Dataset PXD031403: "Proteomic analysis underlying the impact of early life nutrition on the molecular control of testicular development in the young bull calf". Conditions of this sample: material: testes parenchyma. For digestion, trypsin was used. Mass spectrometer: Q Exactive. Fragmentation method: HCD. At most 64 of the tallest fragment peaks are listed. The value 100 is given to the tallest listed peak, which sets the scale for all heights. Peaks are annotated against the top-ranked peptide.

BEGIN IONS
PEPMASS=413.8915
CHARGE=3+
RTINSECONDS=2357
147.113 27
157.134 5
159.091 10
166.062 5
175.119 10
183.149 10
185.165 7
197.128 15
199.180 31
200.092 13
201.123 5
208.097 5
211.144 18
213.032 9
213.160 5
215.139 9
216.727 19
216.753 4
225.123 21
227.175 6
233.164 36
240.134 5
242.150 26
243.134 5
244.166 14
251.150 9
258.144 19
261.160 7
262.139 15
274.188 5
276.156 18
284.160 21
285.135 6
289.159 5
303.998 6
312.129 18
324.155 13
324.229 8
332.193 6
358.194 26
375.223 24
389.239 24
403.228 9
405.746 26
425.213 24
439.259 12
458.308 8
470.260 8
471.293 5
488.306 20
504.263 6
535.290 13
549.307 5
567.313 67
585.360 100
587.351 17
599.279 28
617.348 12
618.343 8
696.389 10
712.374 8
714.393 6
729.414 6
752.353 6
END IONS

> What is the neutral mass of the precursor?
The neutral mass is 1238.653 Da, from (m/z − 1.00728) × 3.

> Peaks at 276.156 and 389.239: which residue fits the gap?
With a residue mass of 113.084, leucine or isoleucine (L/I) matches the gap of 113.083.

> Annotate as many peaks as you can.
147.113 y1 +K, 276.156 y2 +E, 389.239 y3 +I, 488.306 y4 +V, 617.348 y5 +E, 312.129 b3 +SSH, 425.213 b4 +L, 752.353 b7 +PTE, 258.144 y2-H2O

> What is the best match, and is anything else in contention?
SSHLPTEVIEK (confidence 99%)

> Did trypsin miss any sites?
Missed sites: 0.

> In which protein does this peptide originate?
Microtubule associated protein 1B (MAP1B, A0A3Q1MTY6), residues 1339 to 1349.

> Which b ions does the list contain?
b3, b4 and b7.